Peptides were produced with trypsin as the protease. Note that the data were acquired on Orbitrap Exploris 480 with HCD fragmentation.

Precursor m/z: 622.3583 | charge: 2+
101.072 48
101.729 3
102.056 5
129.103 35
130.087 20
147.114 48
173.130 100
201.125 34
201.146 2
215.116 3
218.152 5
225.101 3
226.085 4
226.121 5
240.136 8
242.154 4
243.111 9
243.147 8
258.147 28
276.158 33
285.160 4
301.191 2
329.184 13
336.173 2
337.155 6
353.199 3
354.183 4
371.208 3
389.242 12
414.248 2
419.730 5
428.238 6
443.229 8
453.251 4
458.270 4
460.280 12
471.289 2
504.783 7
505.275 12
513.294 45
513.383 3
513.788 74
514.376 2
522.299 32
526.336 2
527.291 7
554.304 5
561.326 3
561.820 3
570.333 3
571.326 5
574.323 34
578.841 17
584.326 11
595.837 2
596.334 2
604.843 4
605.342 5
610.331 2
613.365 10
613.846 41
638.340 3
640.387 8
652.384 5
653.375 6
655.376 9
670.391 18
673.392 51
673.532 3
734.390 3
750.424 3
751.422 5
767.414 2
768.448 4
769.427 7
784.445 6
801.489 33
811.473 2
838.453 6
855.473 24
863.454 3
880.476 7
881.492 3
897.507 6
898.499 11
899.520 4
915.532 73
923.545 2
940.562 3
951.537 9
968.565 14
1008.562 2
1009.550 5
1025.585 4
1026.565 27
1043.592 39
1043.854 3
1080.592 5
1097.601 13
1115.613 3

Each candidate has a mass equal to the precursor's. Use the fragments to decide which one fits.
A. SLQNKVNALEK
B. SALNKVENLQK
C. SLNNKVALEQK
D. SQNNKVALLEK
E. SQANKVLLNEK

SLQNKVNALEK, option A.

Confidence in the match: 0.99
Annotation: {"imm(Q)": 101.07, "imm(E)": 102.06, "y1-H2O+": 129.10, "y1-NH3+": 130.09, "y1+": 147.11, "a2+": 173.13, "b2+": 201.13, "int QN-CO": 215.12, "int QN": 243.11, "int NK": 243.15, "y2-H2O+": 258.15, "y2+": 276.16, "int VNA": 285.16, "a3+": 301.19, "b3+": 329.18, "int QNK": 371.21, "y3+": 389.24, "b8-NH3++": 419.73, "b8++": 428.24, "b4+": 443.23, "y8++": 458.27, "y4+": 460.28, "y9-H2O++": 513.29, "y9-NH3++": 513.79, "y9++": 522.30, "y10-NH3++": 570.33, "b5+": 571.33, "y5+": 574.32, "y10++": 578.84, "parent-NH3++": 613.85, "b6-H2O+": 652.38, "y6-H2O+": 655.38, "b6+": 670.39, "y6+": 673.39, "b7-NH3+": 767.41, "y7+": 801.49, "b8-NH3+": 838.45, "b8+": 855.47, "y8-NH3+": 898.50, "y8+": 915.53, "a9+": 940.56, "b9-NH3+": 951.54, "b9+": 968.57, "y9-H2O+": 1025.59, "y9-NH3+": 1026.57, "y9+": 1043.59, "b10+": 1097.60}